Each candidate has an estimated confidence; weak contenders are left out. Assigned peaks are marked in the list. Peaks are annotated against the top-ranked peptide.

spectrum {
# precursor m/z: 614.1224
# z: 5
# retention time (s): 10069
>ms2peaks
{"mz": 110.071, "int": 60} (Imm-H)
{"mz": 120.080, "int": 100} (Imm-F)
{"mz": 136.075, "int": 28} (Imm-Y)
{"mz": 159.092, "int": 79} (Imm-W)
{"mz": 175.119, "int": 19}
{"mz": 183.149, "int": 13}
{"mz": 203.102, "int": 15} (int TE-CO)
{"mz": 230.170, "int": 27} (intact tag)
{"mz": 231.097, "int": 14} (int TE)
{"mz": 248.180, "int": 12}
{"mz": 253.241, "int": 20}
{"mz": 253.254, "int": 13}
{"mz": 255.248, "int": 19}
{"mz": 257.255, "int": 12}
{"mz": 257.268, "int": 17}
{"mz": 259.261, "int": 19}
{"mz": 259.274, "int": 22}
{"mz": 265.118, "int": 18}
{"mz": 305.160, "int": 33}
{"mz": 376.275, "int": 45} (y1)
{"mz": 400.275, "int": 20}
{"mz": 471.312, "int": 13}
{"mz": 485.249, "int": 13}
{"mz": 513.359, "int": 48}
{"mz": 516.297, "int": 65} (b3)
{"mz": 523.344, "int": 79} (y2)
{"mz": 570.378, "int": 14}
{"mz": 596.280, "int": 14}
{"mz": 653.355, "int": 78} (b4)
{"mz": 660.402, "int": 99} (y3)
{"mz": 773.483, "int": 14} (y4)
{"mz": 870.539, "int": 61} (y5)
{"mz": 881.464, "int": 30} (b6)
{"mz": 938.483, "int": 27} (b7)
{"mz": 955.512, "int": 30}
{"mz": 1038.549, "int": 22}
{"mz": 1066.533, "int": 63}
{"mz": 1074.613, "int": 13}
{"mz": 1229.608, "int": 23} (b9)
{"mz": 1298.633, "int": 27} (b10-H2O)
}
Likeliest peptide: [TMT6plex]-SAQHIDGQYSWFTEIGFPIHFK[TMT6plex]
ID confidence: high, 99%
PTMs: a TMT 6/10/11-plex tag on the N-terminus and a TMT 6/10/11-plex tag on K22; Elemental formula: C140[13C]8H210N32[15N]2O37; Calculated mass: 3065.5805 Da; Precursor error: -1.6 ppm; Intensity explained: 65%; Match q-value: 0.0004; Source protein: Vitellogenin (MGAL_10B083961, A0A8B6F3S5); Protein's organism: Mytilus galloprovincialis; Measured neutral mass: 3065.576 Da; Stretches of unproven order: S1-Q3, I5-D6, Q8-Y9, S10-F17

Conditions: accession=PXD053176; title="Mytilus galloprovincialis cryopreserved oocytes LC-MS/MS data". The sample was taken from Mytilus galloprovincialis. Conditions of this sample: material: oocytes; multiplexed conditions: seawater control, DMSO 1.5 M, ethylene glycol 1.5 M, each cryoprotectant with flash freezing or monitored slow freezing; fraction: 8. Protease used: trypsin. Mass spectrometer: LTQ Orbitrap Elite.